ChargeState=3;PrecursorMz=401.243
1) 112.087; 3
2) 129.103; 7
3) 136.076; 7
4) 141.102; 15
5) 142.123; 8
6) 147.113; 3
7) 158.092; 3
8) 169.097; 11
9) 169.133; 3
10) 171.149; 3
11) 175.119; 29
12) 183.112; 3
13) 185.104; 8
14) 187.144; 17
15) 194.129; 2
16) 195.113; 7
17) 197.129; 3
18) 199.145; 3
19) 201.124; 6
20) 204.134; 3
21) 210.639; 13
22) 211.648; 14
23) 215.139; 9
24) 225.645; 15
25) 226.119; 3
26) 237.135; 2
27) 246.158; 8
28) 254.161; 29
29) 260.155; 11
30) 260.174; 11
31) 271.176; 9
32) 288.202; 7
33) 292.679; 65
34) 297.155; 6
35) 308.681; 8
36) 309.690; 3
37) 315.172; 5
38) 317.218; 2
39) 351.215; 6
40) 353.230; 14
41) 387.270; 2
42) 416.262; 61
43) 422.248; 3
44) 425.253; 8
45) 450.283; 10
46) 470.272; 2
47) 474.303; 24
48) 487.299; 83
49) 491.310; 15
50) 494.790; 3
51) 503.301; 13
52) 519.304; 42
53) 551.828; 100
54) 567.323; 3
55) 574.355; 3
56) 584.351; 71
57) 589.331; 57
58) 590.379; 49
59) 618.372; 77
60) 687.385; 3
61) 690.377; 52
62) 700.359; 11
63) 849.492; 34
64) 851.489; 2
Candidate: VPRPPAPAGALR
Confidence: 99%
Next best: n/a
Chemical formula: C54H92N18O13
Matched intensity: 71%
Neutral mass: 1200.707 Da
Order not shown by the fragments: P5-A6
Peak annotations:
- y11²⁺, 551.828
- y5, 487.299
- b6, 618.372
- y6, 584.351
- y6²⁺, 292.679
- y4, 416.262
- a6, 590.379
- PRPPA internal, 519.304
- y9, 849.492
- PR internal, 254.161
- y1, 175.119
- PA-CO internal, 141.102
- b4²⁺, 225.645
- b3, 353.230
- y10²⁺, 503.301
- PA internal, 169.097
- b4, 450.283
- y2-NH3, 271.176
- y9²⁺, 425.253
- y2, 288.202
- PP internal, 195.113
- APAG internal, 297.155
- PRP internal, 351.215
- b6²⁺, 309.690
- a2, 169.133
- b2, 197.129
- y10-NH3²⁺, 494.790
- y1-NH3, 158.092
- PAG internal, 226.119
- b9²⁺, 422.248
- imm R-NH3, 112.087
- y6-NH3, 567.323
- y5-NH3, 470.272

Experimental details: The sample analysed here came from Homo sapiens. The technique used to fragment the peptides was HCD.